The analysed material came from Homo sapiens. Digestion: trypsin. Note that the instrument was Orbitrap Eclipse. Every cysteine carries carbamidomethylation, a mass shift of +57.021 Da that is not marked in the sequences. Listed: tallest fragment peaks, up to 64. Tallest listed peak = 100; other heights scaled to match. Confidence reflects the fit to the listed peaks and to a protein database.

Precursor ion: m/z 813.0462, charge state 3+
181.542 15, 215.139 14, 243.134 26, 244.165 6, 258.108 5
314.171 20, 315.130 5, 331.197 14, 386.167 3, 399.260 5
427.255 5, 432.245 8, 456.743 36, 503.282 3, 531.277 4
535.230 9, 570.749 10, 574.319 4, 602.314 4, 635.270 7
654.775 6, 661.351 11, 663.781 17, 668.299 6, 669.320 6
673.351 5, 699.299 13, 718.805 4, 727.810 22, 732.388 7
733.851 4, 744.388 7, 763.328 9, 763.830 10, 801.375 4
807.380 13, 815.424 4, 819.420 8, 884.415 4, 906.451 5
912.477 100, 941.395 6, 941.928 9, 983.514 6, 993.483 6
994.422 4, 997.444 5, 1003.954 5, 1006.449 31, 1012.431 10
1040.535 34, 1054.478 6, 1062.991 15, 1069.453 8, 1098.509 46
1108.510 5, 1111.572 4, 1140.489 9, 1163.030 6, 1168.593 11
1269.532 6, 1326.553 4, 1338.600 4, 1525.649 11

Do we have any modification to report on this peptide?
No reportable modification.

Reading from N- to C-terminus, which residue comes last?
Lysine [K].

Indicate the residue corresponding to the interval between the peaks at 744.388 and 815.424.
A difference of 71.036 is observed; it matches alanine (A), residue mass 71.037.

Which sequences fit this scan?
SGGPPGSQDSAAGAEGAGAPAAAASAEPK
ID confidence: 0.99

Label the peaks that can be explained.
244.165 y2, 258.108 internal GAE, 315.130 internal GAEG, 456.743 y10 2+, 531.277 y5, 602.314 y6, 668.299 b8, 673.351 y7, 744.388 y8, 815.424 y9, 912.477 y10, 941.395 b11, 983.514 y11, 994.422 b12-H2O, 1012.431 b12, 1040.535 y12, 1069.453 b13, 1111.572 y13, 1140.489 b14, 1168.593 y14, 1269.532 b15, 1326.553 b16, 1525.649 b19

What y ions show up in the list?
y2, y5, y6, y7, y8, y9, y10, y11, y12, y13 and y14.